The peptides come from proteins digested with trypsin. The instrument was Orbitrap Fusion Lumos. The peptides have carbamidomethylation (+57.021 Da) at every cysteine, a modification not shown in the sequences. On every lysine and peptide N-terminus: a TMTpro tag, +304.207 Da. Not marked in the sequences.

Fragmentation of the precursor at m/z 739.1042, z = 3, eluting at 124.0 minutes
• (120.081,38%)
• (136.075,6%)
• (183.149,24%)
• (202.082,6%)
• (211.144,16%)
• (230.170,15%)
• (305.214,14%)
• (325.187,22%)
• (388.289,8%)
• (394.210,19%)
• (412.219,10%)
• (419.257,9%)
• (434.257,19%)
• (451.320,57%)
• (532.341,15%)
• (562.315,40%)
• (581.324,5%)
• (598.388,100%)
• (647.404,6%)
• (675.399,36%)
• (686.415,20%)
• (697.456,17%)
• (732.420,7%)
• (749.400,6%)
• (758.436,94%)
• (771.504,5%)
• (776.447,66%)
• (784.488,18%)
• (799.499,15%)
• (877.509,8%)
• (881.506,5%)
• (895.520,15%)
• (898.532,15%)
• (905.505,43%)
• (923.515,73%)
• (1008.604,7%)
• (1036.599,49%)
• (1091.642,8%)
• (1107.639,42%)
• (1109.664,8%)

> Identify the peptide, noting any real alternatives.
EQLTFLAPLNSVFK (confidence 0.99)

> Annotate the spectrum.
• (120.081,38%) immonium F
• (136.075,6%) ?
• (183.149,24%) internal-PL-28
• (202.082,6%) internal-NS
• (211.144,16%) internal-PL
• (230.170,15%) ?
• (305.214,14%) cleaved tag
• (325.187,22%) internal-PLN
• (388.289,8%) ?
• (394.210,19%) ?
• (412.219,10%) internal-PLNS
• (419.257,9%) ?
• (434.257,19%) b_1
• (451.320,57%) y_1
• (532.341,15%) ?
• (562.315,40%) b_2
• (581.324,5%) ?
• (598.388,100%) y_2
• (647.404,6%) a_3
• (675.399,36%) b_3
• (686.415,20%) ?
• (697.456,17%) y_3
• (732.420,7%) ?
• (749.400,6%) ?
• (758.436,94%) b_4-18
• (771.504,5%) ?
• (776.447,66%) b_4
• (784.488,18%) y_4
• (799.499,15%) ?
• (877.509,8%) ?
• (881.506,5%) y_5-17
• (895.520,15%) a_5
• (898.532,15%) y_5
• (905.505,43%) b_5-18
• (923.515,73%) b_5
• (1008.604,7%) a_6
• (1036.599,49%) b_6
• (1091.642,8%) y_7-17
• (1107.639,42%) b_7
• (1109.664,8%) ?

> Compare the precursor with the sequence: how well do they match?
Error -0.1 ppm vs. calculated m/z 739.1043.

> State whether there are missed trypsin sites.
Zero missed sites.

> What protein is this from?
Transforming growth factor-beta-induced protein ig-h3 (Tgfbi, P82198), residues 408 to 421.

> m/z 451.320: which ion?
The signal at m/z 451.320 corresponds to y_1, namely the last residue (K), charge 1+.